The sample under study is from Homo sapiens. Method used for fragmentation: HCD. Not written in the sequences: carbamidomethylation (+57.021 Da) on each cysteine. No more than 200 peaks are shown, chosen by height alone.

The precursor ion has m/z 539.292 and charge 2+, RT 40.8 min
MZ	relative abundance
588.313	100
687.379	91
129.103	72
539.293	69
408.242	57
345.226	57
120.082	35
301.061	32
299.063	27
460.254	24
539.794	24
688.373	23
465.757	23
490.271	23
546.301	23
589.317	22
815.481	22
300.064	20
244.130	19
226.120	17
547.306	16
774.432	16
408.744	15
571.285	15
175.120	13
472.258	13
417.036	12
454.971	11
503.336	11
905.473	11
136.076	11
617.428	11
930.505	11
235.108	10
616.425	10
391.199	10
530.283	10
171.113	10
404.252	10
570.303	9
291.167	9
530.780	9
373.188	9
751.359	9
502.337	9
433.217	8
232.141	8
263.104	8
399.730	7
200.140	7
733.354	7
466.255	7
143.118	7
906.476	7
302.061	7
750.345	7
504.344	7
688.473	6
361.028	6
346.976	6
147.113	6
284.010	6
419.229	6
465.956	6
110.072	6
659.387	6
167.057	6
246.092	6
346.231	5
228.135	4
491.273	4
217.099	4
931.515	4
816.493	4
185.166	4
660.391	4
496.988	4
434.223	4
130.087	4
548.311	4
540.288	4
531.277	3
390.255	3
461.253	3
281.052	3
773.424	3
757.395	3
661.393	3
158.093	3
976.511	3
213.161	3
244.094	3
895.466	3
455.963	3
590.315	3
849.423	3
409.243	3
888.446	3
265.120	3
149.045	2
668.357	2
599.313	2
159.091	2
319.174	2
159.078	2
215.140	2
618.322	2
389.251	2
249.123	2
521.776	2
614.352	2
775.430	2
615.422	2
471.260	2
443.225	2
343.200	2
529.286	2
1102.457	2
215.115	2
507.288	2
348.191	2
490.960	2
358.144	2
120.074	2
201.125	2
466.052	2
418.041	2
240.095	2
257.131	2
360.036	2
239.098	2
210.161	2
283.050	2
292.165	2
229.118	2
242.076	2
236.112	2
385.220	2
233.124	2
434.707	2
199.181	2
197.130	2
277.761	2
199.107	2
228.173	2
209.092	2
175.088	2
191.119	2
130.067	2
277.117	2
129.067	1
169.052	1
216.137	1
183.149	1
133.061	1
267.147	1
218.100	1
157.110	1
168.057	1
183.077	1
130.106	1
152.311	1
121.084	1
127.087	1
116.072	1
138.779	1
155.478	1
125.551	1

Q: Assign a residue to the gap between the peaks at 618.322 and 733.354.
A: The gap is 115.032, which matches aspartate (D), residue mass 115.027.

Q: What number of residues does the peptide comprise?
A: Residue count: 9.

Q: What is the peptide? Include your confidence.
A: FDKVQDLGR (very strong, 99%)

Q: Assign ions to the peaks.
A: immonium F 120.082 | immonium F iso1 121.084 | internal LG-CO 143.118 | y1-H2O 157.110 | y1-NH3 158.093 | internal LG 171.113 | y1 175.120 | internal VQ-CO 200.140 | internal DL-CO 201.125 | y2-NH3 215.115 | internal DK-CO 216.137 | internal VQ 228.135 | internal KV 228.173 | internal DL 229.118 | y2 232.141 | a2 235.108 | a2 iso1 236.112 | internal QD 244.094 | internal DK 244.130 | b2 263.104 | internal DKV 343.200 | y3 345.226 | y3 iso1 346.231 | b3-H2O 373.188 | b3 391.199 | y7-NH3++ 399.730 | y7++ 408.242 | y7++ iso1 408.744 | y7++ iso2 409.243 | y4-NH3 443.225 | y4 460.254 | y4 iso1 461.253 | y8++ 465.757 | y8++ iso1 466.255 | internal DKVQ 471.260 | b4-H2O 472.258 | b4 490.271 | b4 iso1 491.273 | precursor-H2O++ 530.283 | precursor-H2O++ iso1 530.780 | precursor-H2O++ iso2 531.277 | precursor++ 539.293 | precursor++ iso1 539.794 | y5-H2O 570.303 | y5-NH3 571.285 | y5 588.313 | y5 iso1 589.317 | y5 iso2 590.315 | b5 618.322 | y6 687.379 | b6 733.354 | y7 815.481 | y8 930.505 | y8 iso1 931.515

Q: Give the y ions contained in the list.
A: y1, y2, y3, y4, y5, y6, y7 and y8.

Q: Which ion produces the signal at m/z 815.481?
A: The m/z 815.481 peak is y7, meaning the last 7 residues (KVQDLGR), charge 1+.

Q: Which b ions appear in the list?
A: b2, b3, b4, b5 and b6.